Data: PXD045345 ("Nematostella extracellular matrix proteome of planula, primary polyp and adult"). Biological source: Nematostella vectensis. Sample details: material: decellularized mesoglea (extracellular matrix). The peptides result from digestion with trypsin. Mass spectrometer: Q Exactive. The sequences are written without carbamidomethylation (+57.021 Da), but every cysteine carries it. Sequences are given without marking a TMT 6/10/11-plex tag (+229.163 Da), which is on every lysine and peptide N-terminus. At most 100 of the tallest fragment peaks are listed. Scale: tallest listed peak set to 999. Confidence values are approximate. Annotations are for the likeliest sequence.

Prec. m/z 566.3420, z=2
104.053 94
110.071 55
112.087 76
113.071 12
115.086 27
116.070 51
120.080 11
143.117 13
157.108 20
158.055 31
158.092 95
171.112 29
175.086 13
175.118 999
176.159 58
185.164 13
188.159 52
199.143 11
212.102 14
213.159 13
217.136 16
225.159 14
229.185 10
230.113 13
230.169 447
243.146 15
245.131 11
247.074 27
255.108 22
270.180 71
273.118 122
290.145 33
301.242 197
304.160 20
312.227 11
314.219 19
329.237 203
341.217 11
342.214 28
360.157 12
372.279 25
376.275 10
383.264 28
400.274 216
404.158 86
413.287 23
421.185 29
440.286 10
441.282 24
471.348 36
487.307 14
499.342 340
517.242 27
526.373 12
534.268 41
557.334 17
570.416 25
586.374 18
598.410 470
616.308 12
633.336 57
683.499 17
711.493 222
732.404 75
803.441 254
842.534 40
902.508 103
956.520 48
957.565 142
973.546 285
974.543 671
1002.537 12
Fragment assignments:
104.053 imm M
112.087 imm R-NH3
143.117 AV-CO internal
157.108 y1-H2O
158.092 y1-NH3
171.112 AV internal
175.118 y1
185.164 VI-CO internal
199.143 VV internal
213.159 VI internal
217.136 IM-CO internal
230.169 whole tag
245.131 IM internal
247.074 MD internal
270.180 AVV internal
273.118 y2-NH3
290.145 y2
301.242 a1
312.227 VVI internal
329.237 b1
360.157 IMD internal
372.279 a2
383.264 AVVI internal
400.274 b2
404.158 y3-NH3
421.185 y3
471.348 a3
499.342 b3
517.242 y4-NH3
534.268 y4
557.334 precursor-H2O²⁺
570.416 a4
598.410 b4
616.308 y5-NH3
633.336 y5
683.499 a5
711.493 b5
732.404 y6
803.441 y7
842.534 b6
957.565 b7
Sequence: VAVVIMDR
Estimated confidence: 0.99
Chemical formula: C47[13C]4H91N12[15N]O13S; Calculated mass: 1130.6685 Da; Precursor mass error: +0.9 ppm; Explained intensity: 73%; Bonds covered: 7 of 7; Protein: VWFA domain-containing protein (NEMVEDRAFT_v1g207953, A7S7E3); Residues: 5281-5288; Order not shown by the fragments: none